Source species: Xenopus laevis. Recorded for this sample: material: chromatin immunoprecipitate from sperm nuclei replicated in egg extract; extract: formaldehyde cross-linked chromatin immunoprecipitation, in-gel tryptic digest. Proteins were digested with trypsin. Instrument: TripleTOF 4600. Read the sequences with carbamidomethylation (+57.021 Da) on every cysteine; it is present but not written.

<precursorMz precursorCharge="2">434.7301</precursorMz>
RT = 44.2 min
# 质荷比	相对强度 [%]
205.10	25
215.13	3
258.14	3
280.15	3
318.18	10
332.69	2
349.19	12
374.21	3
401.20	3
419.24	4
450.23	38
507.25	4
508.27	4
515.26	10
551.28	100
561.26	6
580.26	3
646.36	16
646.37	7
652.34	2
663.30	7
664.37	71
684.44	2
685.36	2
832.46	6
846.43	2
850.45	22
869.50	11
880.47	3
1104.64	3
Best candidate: GFLTTSSR
Match confidence: confident, 99%
Mods: none | Chemical formula: C37H61N11O13 | Calculated mass: 867.4450 Da | Precursor mass error: +0.7 ppm | Share of listed intensity explained: 72% | Cleavages seen: 4 of 7 | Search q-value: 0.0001 | Neutral mass: 867.446 Da
Fragment assignments:
ion	m/z
b2	205.10
b3	318.18
y6^2	332.69
y3	349.19
b4	419.24
y4	450.23
y5	551.28
y6-18	646.36
y6	664.37